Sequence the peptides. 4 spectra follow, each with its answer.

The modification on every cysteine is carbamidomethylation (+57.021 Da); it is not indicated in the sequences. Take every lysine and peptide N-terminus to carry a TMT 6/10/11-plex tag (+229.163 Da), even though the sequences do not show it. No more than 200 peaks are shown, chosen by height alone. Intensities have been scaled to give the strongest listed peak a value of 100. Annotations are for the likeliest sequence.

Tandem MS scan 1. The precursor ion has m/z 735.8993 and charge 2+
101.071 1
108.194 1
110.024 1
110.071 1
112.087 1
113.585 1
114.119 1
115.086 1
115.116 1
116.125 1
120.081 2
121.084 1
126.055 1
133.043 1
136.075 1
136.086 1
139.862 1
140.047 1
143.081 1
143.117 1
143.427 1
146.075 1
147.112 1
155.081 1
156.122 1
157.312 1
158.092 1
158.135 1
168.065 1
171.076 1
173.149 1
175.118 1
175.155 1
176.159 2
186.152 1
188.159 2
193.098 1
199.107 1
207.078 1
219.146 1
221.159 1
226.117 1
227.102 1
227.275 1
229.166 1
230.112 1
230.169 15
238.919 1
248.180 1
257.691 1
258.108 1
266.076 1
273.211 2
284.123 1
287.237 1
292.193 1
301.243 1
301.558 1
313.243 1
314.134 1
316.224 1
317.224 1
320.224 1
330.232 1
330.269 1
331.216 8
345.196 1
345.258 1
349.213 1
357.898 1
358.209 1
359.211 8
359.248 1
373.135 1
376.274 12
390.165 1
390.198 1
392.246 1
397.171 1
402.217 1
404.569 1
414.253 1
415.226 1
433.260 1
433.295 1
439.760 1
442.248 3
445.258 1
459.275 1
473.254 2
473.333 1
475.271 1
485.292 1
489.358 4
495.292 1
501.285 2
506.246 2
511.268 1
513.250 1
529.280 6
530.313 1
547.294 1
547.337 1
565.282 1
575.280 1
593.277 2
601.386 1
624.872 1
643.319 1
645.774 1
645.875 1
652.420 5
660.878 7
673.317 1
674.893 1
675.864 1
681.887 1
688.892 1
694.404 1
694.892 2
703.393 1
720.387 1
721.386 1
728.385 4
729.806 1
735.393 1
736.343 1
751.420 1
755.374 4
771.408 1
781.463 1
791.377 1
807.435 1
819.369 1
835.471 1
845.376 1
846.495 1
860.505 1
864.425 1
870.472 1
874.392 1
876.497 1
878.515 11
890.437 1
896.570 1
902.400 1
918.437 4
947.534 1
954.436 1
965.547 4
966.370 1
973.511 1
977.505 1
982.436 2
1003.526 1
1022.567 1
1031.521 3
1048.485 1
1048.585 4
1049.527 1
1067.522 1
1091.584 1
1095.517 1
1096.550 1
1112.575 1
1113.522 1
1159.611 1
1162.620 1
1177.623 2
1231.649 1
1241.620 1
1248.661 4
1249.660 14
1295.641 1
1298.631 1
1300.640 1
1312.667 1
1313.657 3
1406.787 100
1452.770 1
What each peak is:
376.274,y1
489.358,y2
652.420,y3
781.463,y4
878.515,y5
439.760,y5(2+)
965.547,y6
1112.575,y7
359.211,b1
506.246,b2
593.277,b3
819.369,b5
982.436,b6
1095.517,b7
359.248,y1-17
860.505,y5-18
947.534,y6-18
1048.585,y7-64
442.248,b2-64
529.280,b3-64
755.374,b5-64
918.437,b6-64
1031.521,b7-64
331.216,a1
565.282,a3
791.377,a5
954.436,a6
1067.522,a7
314.134,int. SPE
390.165,int. PEY
136.075,imm(Y)
230.169,cleaved tag
Assignment: EM[Oxidation]SPEYIK (99%)
Calculated monoisotopic mass: 1469.7842 Da

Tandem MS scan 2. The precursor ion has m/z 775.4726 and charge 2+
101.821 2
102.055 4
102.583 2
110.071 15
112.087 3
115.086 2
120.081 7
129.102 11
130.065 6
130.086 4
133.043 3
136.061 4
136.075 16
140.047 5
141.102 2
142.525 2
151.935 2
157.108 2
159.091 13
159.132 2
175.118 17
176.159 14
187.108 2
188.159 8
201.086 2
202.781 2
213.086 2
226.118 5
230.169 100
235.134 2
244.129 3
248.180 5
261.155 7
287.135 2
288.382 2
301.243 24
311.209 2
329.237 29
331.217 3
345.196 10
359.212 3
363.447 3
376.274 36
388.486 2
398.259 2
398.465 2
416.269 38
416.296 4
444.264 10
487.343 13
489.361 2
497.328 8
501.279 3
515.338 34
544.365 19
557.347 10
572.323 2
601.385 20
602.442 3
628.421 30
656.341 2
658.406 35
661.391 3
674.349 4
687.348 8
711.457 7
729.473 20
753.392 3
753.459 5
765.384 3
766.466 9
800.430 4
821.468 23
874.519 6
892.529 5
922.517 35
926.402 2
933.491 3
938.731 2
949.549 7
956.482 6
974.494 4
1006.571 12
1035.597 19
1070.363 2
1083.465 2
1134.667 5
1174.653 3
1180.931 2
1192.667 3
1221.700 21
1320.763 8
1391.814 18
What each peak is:
376.274,y1
544.365,y3
601.385,y4
658.406,y5
821.468,y6
922.517,y7
1035.597,y8
1134.667,y9
1221.700,y10
329.237,b1
416.269,b2
515.338,b3
628.421,b4
729.473,b5
892.529,b6
949.549,b7
1006.571,b8
1174.653,b10
398.259,b2-18
497.328,b3-18
711.457,b5-18
874.519,b6-18
301.243,a1
487.343,a3
766.466,parent-18(2+)
187.108,int. SV
226.118,int. GPA
136.075,imm(Y)
230.169,cleaved tag
Assignment: VSVITYGGPAK (99%)
Calculated monoisotopic mass: 1548.9281 Da

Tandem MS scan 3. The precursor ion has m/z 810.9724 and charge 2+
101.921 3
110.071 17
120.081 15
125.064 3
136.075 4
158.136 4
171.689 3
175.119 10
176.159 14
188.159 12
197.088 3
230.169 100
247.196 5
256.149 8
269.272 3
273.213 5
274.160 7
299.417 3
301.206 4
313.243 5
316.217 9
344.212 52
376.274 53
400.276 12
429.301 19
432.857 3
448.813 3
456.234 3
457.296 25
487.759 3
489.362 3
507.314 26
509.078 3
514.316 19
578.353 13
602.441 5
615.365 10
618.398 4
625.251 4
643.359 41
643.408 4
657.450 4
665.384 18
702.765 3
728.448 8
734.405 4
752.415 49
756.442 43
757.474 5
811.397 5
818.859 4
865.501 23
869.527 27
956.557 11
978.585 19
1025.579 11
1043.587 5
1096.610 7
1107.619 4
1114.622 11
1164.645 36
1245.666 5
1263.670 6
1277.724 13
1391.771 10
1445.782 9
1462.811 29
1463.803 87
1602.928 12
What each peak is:
376.274,y1
507.314,y2
578.353,y3
665.384,y4
752.415,y5
865.501,y6
978.585,y7
1107.619,y8
1164.645,y9
1277.724,y10
344.212,b1
457.296,b2
514.316,b3
643.359,b4
756.442,b5
869.527,b6
956.557,b7
1043.587,b8
1114.622,b9
1245.666,b10
734.405,y5-18
1025.579,b8-18
1096.610,b9-18
316.217,a1
429.301,a2
615.365,a4
728.448,a5
230.169,cleaved tag
Assignment: NIGELISSAMK (99%)
Calculated monoisotopic mass: 1619.9322 Da

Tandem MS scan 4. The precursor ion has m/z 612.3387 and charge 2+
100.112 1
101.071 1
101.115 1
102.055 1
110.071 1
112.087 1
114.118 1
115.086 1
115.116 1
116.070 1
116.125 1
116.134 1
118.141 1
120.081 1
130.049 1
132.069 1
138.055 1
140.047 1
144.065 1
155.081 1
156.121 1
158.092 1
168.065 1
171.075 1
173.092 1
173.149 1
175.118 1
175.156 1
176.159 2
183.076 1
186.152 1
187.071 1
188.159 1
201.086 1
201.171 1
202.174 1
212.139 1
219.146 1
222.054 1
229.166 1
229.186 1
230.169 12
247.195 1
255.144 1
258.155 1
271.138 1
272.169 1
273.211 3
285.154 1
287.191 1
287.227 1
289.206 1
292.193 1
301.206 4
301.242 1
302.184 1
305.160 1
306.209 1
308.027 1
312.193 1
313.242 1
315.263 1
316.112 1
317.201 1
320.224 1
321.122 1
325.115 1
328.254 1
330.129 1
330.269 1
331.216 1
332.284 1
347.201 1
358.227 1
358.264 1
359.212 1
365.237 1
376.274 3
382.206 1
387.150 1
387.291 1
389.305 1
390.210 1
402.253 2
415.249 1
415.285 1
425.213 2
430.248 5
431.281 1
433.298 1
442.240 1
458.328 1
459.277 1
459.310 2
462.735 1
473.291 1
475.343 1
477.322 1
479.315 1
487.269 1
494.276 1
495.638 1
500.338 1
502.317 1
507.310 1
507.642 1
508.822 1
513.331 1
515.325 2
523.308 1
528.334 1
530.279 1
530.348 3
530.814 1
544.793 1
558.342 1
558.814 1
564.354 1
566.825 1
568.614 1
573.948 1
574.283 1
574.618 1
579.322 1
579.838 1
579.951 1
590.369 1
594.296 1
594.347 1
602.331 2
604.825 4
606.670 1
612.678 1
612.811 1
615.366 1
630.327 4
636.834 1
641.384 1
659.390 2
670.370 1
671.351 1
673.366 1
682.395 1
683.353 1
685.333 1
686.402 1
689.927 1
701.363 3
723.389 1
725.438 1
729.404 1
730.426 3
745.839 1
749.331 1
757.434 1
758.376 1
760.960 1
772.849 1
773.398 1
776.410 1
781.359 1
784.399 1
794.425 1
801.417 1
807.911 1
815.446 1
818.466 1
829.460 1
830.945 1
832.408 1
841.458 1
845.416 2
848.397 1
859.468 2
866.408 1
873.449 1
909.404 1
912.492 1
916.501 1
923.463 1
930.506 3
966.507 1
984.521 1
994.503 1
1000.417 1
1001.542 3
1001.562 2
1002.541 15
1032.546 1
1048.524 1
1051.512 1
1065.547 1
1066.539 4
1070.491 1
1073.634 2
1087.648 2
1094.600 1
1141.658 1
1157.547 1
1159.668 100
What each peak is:
376.274,y1
523.308,y2
594.347,y3
723.389,y4
794.425,y5
923.463,y6
301.206,b1
430.248,b2
630.327,b4
701.363,b5
848.397,b6
358.264,y1-18
459.310,y2-64
530.348,y3-64
659.390,y4-64
730.426,y5-64
776.410,y5-18
859.468,y6-64
683.353,b5-18
784.399,b6-64
273.211,a1
402.253,a2
473.291,a3
602.331,a4
673.366,a5
102.055,imm(E)
230.169,cleaved tag
Assignment: AEAEAM[Oxidation]K (90%)
Calculated monoisotopic mass: 1222.6633 Da

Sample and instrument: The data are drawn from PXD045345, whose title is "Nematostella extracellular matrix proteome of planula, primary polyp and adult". The sample originates from Nematostella vectensis. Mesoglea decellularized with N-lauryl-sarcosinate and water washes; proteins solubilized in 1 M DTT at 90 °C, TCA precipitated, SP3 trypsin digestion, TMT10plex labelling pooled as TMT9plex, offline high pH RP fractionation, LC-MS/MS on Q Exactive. Conditions of this sample: material: decellularized mesoglea (extracellular matrix). Peptides were generated by digestion with trypsin. Measured on Q Exactive.